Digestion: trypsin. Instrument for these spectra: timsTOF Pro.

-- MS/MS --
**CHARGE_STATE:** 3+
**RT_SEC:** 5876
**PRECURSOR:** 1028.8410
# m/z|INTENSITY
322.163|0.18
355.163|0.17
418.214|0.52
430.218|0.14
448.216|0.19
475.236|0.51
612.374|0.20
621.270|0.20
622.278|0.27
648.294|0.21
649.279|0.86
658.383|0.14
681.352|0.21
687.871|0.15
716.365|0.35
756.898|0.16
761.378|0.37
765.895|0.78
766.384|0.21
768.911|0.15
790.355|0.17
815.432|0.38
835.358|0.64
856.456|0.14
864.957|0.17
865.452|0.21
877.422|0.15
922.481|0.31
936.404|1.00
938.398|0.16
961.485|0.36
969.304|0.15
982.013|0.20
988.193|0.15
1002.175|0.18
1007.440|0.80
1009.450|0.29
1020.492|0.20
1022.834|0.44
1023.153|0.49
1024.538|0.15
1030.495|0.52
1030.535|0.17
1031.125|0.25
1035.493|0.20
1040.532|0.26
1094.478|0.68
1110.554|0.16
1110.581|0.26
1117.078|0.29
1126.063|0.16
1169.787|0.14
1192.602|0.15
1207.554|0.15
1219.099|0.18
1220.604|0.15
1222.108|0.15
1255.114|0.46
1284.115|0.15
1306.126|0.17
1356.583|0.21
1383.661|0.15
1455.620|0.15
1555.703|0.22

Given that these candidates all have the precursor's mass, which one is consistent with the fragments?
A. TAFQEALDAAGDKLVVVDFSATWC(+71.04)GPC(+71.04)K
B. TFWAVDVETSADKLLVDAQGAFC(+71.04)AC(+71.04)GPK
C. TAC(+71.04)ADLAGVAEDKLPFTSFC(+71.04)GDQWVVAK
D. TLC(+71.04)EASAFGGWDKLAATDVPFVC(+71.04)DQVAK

A

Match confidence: confident, 99%
Annotation: 418.21 [y3], 448.22 [b4], 475.24 [y4], 621.27 [y10^2], 648.29 [b6], 649.28 [y5], 716.37 [b14^2], 756.90 [b15-H2O^2], 761.38 [b7], 765.90 [b15^2], 815.43 [b16^2], 835.36 [y6], 856.46 [b17-NH3^2], 864.96 [b17^2], 865.45 [b17^2+i], 922.48 [b18^2], 936.40 [y7], 1007.44 [y8], 1022.83 [precursor-H2O^3], 1023.15 [precursor-NH3^3], 1030.54 [b20-H2O^2], 1094.48 [y9], 1219.10 [y22^2], 1356.58 [y11], 1455.62 [y12]